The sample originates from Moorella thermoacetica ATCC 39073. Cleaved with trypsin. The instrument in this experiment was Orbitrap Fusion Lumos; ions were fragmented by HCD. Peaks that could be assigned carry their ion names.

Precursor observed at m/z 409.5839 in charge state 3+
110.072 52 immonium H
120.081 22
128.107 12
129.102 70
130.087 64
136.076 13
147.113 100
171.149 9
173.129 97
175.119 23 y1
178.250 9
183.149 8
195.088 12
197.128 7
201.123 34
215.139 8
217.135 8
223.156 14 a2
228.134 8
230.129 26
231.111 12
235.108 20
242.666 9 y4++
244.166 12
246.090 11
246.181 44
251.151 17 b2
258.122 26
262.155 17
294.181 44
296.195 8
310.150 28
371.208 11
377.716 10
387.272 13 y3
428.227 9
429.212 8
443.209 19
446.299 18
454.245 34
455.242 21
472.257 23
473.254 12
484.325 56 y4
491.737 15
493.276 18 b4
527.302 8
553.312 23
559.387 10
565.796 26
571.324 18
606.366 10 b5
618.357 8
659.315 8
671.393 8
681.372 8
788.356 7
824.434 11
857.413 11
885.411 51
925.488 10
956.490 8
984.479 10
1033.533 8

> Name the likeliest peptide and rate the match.
HLLELHPLVR
Probability correct: 99%
Other possibilities: -

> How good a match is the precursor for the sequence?
Theoretical m/z = 409.5838, thus error = +0.3 ppm.

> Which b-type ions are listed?
b2, b4 and b5.

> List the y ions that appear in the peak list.
y1, y3 and y4.

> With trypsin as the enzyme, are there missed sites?
Count: 0.